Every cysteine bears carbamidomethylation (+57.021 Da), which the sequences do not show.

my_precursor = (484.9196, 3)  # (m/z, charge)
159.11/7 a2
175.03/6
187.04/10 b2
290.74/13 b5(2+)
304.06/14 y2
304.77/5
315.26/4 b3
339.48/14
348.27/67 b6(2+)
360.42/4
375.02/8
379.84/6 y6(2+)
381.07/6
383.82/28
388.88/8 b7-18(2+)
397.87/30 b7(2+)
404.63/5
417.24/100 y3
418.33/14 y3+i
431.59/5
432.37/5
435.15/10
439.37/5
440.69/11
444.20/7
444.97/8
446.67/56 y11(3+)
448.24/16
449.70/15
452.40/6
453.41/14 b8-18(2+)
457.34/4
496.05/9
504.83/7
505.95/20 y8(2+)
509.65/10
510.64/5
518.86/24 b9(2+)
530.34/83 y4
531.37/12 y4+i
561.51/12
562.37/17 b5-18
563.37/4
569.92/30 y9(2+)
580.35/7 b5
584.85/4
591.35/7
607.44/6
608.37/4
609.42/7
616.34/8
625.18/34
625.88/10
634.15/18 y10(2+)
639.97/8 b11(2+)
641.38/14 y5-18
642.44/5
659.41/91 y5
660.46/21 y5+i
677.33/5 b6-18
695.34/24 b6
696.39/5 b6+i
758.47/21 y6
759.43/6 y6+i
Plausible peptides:
1) DAQKHDVELLER (99%)
Modifications: none; Monoisotopic mass: 1451.7369 Da; Backbone bonds with an ion: 11 of 11; Neutral mass: 1451.737 Da; Order taken from the database: none

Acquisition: The study's record names Mus musculus and Rattus norvegicus. Enzyme used for proteolysis: trypsin. Low-resolution MS/MS; allow 0.5 m/z on fragment masses.